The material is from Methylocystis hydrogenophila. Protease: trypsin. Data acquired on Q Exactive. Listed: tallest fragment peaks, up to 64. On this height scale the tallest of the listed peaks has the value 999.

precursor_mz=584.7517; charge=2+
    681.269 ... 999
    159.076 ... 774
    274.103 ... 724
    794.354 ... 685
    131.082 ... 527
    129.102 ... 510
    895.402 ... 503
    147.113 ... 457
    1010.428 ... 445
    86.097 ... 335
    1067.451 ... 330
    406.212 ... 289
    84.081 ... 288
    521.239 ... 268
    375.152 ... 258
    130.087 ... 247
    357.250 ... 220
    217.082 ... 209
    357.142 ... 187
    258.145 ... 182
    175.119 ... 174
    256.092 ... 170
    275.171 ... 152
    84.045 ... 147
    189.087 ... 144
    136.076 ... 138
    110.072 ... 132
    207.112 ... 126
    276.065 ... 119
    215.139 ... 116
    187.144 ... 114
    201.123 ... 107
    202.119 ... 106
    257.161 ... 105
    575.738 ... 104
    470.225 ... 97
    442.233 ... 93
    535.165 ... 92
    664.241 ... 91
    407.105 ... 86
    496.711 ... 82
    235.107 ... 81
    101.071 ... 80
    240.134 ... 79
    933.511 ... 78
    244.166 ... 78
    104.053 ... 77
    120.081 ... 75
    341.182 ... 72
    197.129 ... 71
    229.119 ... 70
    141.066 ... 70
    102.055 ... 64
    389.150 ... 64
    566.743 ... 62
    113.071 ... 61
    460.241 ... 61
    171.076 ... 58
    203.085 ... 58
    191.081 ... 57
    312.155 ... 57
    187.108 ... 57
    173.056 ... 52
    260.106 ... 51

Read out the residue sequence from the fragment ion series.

The 2+ precursor ion, m/z 584.7517, has neutral mass 1167.489 Da.

y fragments, read from the C-terminus, starting with one water and one proton (19.018):
y1 147.113: +128.095 = K
y2 275.171: +128.058 = Q
y3 406.212: +131.041 = M
y4 521.239: +115.027 = D
y5 681.269: +160.030 = C(+57.02)
y6 794.354: +113.085 = L/I
y7 895.402: +101.048 = T
y8 1010.428: +115.026 = D
y9 1067.451: +57.023 = G
The whole peptide (MH+) lies 101.05 above the last y ion, matching T

In the b series, reading runs from the N-terminus and begins at a proton (1.007):
b2 159.076: +158.069 = a gap consistent with A + S, or G + T
b3 274.103: +115.027 = D
b4 375.152: +101.049 = T

Peptide match TGDTLC[+57.0215]DMQK; calc. mass 1167.490 Da. These steps cannot tell L from I.

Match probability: 99%
Assigned peaks:
y5	681.269
b2	159.076
b3	274.103
y6	794.354
a2	131.082
y1-18	129.102
y7	895.402
y1	147.113
y8	1010.428
imm. L/I	86.097
y9	1067.451
y3	406.212
imm. K-17	84.081
y4	521.239
b4	375.152
y1-17	130.087
internal-DT	217.082
b4-18	357.142
y2-17	258.145
b3-18	256.092
y2	275.171
imm. Q-17	84.045
internal-DT-28	189.087
internal-C[+57.0215]D	276.065
internal-TL	215.139
internal-TL-28	187.144
y2-18	257.161
b5-18	470.225
internal-C[+57.0215]DMQ	535.165
y5-17	664.241
internal-C[+57.0215]DM	407.105
y8-18(2+)	496.711
imm. Q	101.071
imm. M	104.053
internal-TL-18	197.129
b2-18	141.066
internal-LC[+57.0215]D	389.150
internal-GD	173.056
internal-MQ	260.106